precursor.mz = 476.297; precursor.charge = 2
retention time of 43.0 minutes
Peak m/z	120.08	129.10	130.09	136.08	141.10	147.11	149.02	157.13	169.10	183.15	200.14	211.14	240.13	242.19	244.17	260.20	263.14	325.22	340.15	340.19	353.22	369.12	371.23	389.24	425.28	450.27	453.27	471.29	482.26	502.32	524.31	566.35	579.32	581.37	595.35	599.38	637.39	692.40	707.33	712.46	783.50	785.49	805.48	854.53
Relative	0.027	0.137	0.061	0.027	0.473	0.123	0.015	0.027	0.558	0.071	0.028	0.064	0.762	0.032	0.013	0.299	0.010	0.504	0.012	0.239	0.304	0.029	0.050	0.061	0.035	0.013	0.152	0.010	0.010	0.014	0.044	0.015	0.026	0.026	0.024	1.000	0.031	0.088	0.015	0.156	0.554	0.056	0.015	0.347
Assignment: PAAIPIEIK
Estimated confidence: almost certain
Close rivals: none
PTMs: none | Molecular formula: C45H78N10O12 | Matched intensity: 93% | Cleavages seen: 8 of 8 | Protein match: Serine/threonine-protein kinase 38-like (STK38L, Q9Y2H1) | Residues: 395-403 | Organism: Homo sapiens | Neutral mass: 950.579 Da | Residues the ladder does not order: none
Peak annotations:
mz,ion
129.10,y1-H2O
130.09,y1-NH3
141.10,a2
147.11,y1
169.10,b2
183.15,internal IP-CO
211.14,internal IP
240.13,b3
242.19,y2-H2O
260.20,y2
325.22,a4
340.19,internal PIE
353.22,b4
371.23,y3-H2O
389.24,y3
450.27,b5
453.27,internal IPIE
502.32,y4
581.37,y5-H2O
599.38,y5
692.40,b7
712.46,y6
783.50,y7
805.48,b8
854.53,y8

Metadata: The sample was sourced from Homo sapiens. The enzyme used for digestion was trypsin. The technique used to fragment the peptides was HCD.